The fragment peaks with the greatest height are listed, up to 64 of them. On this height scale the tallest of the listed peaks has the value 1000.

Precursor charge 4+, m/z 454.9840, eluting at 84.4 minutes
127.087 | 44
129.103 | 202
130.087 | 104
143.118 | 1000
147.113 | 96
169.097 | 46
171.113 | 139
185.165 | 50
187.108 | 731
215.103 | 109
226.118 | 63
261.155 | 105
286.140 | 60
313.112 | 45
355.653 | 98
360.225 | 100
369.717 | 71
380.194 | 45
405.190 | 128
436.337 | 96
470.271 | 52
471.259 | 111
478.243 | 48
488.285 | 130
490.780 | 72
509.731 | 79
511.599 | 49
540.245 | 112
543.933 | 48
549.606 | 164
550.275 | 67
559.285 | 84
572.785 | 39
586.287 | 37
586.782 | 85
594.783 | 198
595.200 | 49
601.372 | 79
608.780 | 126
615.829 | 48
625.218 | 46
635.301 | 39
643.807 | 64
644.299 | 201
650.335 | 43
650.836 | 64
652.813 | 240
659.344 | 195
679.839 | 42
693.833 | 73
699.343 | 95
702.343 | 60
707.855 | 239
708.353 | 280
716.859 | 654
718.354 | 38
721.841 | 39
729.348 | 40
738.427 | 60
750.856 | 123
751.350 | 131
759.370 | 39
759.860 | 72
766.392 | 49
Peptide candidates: unknown

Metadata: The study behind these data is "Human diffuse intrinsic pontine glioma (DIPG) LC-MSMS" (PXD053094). The sample derives from Homo sapiens. Whole-cell lysates of DIPG cells immunoprecipitated with anti-Flag affinity gel, eluates run on SDS-PAGE, Coomassie-stained bands excised, in-gel digested and analysed by LC-MS/MS on a Q Exactive HF; database search against human UniProt at 1% FDR. Sample conditions: material: anti-Flag immunoprecipitate from whole-cell lysate; extract: Flag affinity pull-down, SDS-PAGE gel bands. Proteolysis was carried out with trypsin. Measured on Q Exactive HF (HCD).